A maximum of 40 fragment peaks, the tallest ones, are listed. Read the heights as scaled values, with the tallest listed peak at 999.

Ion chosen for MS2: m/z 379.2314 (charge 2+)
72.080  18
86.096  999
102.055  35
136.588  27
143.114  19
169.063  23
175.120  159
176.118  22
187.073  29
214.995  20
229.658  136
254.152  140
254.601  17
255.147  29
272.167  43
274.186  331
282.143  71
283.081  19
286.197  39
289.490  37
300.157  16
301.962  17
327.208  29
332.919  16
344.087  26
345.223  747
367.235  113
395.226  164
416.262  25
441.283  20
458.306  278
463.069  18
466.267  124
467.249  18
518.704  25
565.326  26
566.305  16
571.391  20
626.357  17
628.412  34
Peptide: EGILAVR
ID confidence: 0.99
Mods: none | Molecular formula: C33H60N10O10 | Calculated monoisotopic mass: 756.4494 Da | Intensity explained: 82% | Backbone bonds with an ion: 6 of 6 | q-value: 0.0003 | Observed mass: 756.448 Da | Residues whose order the peaks leave open: none
Marked peaks:
72.080  18 immonium V
86.096  999 immonium L/I
102.055  35 a1
136.588  27 unknown
143.114  19 unknown
169.063  23 b2-H2O
175.120  159 y1
176.118  22 unknown
187.073  29 b2
214.995  20 unknown
229.658  136 y4++
254.152  140 unknown
254.601  17 unknown
255.147  29 unknown
272.167  43 unknown
274.186  331 y2
282.143  71 b3-H2O
283.081  19 unknown
286.197  39 y5++
289.490  37 unknown
300.157  16 b3
301.962  17 unknown
327.208  29 unknown
332.919  16 unknown
344.087  26 unknown
345.223  747 y3
367.235  113 unknown
395.226  164 b4-H2O
416.262  25 unknown
441.283  20 y4-NH3
458.306  278 y4
463.069  18 unknown
466.267  124 b5-H2O
467.249  18 unknown
518.704  25 unknown
565.326  26 b6-H2O
566.305  16 unknown
571.391  20 y5
626.357  17 unknown
628.412  34 y6

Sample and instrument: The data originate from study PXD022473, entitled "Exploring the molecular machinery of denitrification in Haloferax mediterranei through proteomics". The sample was prepared from Haloferax mediterranei ATCC 33500. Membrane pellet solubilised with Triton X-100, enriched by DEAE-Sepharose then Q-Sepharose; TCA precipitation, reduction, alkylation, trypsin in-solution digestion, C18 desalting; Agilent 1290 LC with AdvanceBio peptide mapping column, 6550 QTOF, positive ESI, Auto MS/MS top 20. Recorded for this sample: strain: R-4 (ATCC 33500); material: membrane fraction (detergent micelles); genotype: wild type; treatment: anaerobic with 50 mM nitrate (denitrifying); time: 6 days anaerobic incubation; medium: 20% salt water with 0.5% yeast extract; extract: Triton X-100 solubilised membrane proteins; method: reversed-phase peptide LC, positive ESI QTOF, Auto MS/MS. Digestion protease: trypsin. Note that fragmentation was by CID.